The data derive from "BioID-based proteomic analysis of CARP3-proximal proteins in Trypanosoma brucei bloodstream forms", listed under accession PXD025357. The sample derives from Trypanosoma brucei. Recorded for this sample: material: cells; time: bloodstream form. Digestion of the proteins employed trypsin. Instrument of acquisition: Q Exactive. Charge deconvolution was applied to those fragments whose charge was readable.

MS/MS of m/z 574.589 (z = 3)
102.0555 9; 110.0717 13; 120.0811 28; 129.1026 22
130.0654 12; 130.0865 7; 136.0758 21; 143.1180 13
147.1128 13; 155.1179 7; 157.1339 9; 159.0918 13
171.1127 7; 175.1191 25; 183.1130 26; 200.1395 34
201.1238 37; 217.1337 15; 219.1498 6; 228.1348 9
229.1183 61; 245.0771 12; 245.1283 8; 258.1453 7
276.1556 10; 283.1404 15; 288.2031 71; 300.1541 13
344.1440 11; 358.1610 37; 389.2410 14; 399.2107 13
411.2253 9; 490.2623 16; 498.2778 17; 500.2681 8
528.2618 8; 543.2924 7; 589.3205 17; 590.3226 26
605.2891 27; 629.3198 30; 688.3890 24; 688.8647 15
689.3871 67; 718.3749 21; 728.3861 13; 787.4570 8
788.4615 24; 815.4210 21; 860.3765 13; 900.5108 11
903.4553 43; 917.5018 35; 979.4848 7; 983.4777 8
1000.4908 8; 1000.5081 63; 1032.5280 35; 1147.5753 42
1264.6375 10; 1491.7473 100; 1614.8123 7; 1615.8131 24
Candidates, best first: {"LC(cam)M(ox)ENGWSVMVSHR": 0.90}
Elemental formula: C71H112N22O22S3
Share of listed intensity explained: 11%
Backbone bonds with an ion: 6 of 13
Protein match: phosphopyruvate hydratase (Tb10.70.4740, Q38BV6)
Protein's organism: Trypanosoma brucei
Residues the ladder does not order: L1-W7, S12-H13
Ion assignments:
| m/z | ion |
|---|---|
| 175.1191 | y1+ |
| 399.2107 | y3+ |
| 498.2778 | y4+ |
| 629.3198 | y5+ |
| 728.3861 | y6+ |
| 815.4210 | y7+ |
| 102.0555 | immonium E |
| 110.0717 | immonium H |
| 159.0918 | immonium W |